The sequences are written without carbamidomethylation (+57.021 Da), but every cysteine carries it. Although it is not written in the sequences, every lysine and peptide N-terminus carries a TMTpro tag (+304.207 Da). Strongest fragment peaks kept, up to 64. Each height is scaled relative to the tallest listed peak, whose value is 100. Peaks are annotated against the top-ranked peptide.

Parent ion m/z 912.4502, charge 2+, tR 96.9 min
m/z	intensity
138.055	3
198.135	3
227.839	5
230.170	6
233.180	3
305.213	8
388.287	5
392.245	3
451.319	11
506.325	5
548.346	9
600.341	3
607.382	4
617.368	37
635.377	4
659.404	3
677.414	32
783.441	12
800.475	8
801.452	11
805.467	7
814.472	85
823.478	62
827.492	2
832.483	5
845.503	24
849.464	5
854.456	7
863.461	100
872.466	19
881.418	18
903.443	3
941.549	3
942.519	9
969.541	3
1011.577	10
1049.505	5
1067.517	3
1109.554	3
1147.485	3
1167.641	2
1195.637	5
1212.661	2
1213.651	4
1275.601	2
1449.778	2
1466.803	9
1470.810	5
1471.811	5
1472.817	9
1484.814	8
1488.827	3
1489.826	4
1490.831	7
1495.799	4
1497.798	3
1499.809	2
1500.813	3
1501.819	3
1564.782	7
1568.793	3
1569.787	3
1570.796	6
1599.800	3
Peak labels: y1 at 451.32, y3 at 677.41, y5 at 845.50, y7 at 1109.55, b1 at 392.25, b2 at 548.35, b7 at 1147.49, y3-H2O at 659.40, y5-H2O at 827.49, y7-H3PO4 at 1011.58, b3-H3PO4 at 617.37, b5-H3PO4 at 881.42, b7-H3PO4 at 1049.51, b9-H3PO4 at 1275.60, p-H3PO4^2+ at 863.46, p-H2O^2+ at 903.44, tag ion at 305.21
Plausible peptides:
#1 SRS[+79.9663]PS[+79.9663]PAPEK	99%
Calculated mass: 1822.8877 Da | Matched intensity: 42% | Protein match: Serine/arginine repetitive matrix protein 1 (SRRM1, Q8IYB3) | Position in protein: 207-216 | Observed mass: 1822.886 Da | Residues the ladder does not order: P4-S5, P6-A7, P8-E9

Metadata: Organism: Homo sapiens. Conditions of this sample: method: TMTpro 18-plex, Orbitrap HCD MS2. The enzyme used for digestion was trypsin. Fragmentation | HCD.